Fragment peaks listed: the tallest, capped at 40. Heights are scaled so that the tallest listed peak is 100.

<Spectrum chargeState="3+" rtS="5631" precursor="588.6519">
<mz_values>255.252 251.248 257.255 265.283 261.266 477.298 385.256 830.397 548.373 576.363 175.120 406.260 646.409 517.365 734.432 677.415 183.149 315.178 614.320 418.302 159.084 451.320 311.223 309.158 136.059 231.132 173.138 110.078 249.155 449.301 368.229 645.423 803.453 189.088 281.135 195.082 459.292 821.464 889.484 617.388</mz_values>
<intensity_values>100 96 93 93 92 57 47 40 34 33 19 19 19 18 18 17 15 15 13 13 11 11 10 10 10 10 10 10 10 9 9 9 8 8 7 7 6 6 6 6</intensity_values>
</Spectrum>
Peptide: (+304.21)-TAVTGSLSENDPLR (prob. 99%)
PTMs: a TMTpro tag on the N-terminus; Formula: C68[13C]7H127N19[15N]2O27; Calculated monoisotopic mass: 1762.9386 Da; Precursor mass error: -2.7 ppm; Cleavages seen: 10 of 13; Taxon: Cricetulus griseus; Order not shown by the fragments: S8-E9, N10-D11, P12-L13
Marked peaks:
175.12  y1
385.26  y3
614.32  y5
830.40  y7
406.26  b1
477.30  b2
576.36  b3
677.42  b4
734.43  b5
821.46  b6
368.23  y3-NH3
459.29  b2-H2O
803.45  b6-H2O
449.30  a2
548.37  a3

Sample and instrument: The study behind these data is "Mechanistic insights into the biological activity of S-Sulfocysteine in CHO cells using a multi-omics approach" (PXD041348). The specimen is from Cricetulus griseus. Sample details: run type: fraction series; strain: CHO-K1 GS; material: cells; extract: tryptic peptides, high pH reversed-phase fraction; fraction: fraction 2. For digestion, trypsin was used. Measured on timsTOF Pro.